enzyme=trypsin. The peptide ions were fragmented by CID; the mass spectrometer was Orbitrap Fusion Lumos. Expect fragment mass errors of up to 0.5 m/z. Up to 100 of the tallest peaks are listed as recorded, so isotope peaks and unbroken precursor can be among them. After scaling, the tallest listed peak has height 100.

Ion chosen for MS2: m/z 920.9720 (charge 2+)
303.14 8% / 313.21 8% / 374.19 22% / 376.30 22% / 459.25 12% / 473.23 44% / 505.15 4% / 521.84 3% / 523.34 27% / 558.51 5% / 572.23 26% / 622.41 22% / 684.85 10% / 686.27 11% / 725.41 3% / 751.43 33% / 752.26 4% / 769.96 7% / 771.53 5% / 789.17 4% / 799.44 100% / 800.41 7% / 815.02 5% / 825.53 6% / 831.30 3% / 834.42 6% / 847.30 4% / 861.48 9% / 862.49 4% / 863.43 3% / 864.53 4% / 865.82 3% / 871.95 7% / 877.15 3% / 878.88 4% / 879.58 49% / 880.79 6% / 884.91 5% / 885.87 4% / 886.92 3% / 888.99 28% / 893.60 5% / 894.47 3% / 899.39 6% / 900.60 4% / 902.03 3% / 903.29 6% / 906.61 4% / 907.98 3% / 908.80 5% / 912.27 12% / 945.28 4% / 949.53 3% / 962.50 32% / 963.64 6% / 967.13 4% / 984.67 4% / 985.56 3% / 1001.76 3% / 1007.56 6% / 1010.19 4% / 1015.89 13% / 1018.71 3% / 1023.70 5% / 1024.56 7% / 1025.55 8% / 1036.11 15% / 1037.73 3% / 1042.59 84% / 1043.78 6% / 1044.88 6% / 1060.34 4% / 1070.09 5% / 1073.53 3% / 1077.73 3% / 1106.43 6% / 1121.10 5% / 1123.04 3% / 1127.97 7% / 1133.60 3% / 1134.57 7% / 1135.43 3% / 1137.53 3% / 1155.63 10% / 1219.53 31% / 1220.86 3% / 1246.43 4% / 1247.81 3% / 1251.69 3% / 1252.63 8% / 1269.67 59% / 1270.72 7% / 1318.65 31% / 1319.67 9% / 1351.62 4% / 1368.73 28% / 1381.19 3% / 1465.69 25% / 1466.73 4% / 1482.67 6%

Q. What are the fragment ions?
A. 376.30 = y1; 523.34 = y2; 622.41 = y3; 751.43 = y4; 879.58 = y5; 1042.59 = y6; 521.84 = y6^2; 1155.63 = y7; 1269.67 = y8; 1368.73 = y9; 684.85 = y9^2; 769.96 = y11^2; 303.14 = b2; 374.19 = b3; 473.23 = b4; 572.23 = b5; 686.27 = b6; 799.44 = b7; 962.50 = b8; 1219.53 = b10; 1318.65 = b11; 1465.69 = b12; 861.48 = y5-H2O; 1024.56 = y6-H2O; 1025.55 = y6-NH3; 1251.69 = y8-H2O; 1252.63 = y8-NH3; 1073.53 = b9-NH3; 912.27 = precursor-H2O^2; 752.26 = y4+i; 800.41 = b7+i; 963.64 = b8+i; 1043.78 = y6+i; 1270.72 = y8+i; 1319.67 = b11+i; 1466.73 = b12+i

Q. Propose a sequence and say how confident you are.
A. (ac)-MEAVVNLYQEVM(ox)K(tmt)
Reliability: 99%
Other candidates: none

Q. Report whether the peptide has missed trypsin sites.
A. Count: 0.

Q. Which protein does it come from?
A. Very long chain fatty acid elongase 1 (ELOVL1, Q9BW60), residues 1 to 13.

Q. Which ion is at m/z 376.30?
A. The annotation at m/z 376.30 is y1, which stands for the last residue (K), charge 1+.